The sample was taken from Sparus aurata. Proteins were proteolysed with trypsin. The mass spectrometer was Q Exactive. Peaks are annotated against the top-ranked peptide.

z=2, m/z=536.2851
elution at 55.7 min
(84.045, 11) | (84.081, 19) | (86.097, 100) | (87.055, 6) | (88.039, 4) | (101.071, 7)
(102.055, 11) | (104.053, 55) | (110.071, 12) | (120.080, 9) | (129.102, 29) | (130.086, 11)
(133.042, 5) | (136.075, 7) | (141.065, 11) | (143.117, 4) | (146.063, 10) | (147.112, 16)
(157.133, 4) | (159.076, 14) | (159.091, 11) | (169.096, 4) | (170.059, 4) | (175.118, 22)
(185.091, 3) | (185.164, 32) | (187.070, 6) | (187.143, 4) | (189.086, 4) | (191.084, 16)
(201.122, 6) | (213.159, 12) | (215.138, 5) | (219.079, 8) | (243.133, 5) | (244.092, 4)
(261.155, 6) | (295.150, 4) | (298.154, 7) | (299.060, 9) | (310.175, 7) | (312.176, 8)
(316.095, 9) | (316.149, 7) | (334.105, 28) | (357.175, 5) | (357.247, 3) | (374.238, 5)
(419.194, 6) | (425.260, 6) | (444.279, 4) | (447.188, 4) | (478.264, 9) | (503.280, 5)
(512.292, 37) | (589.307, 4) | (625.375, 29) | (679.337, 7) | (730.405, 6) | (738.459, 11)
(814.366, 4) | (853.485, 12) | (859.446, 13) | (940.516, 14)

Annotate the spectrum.
175.118: y1 +R
312.176: y2 +H
425.260: y3 +I
512.292: y4 +S
625.375: y5 +L
738.459: y6 +L
853.485: y7 +D
940.516: y8 +S
219.079: b2 +MS
334.105: b3 +D
447.188: b4 +L
295.150: y2-NH3
316.095: b3-H2O
191.084: a2
419.194: a4
201.122: internal LS
316.149: internal SDL
86.097: immonium L/I
88.039: immonium D
104.053: immonium M
110.071: immonium H

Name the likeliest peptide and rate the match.
MSDLLSIHR
Match confidence: firm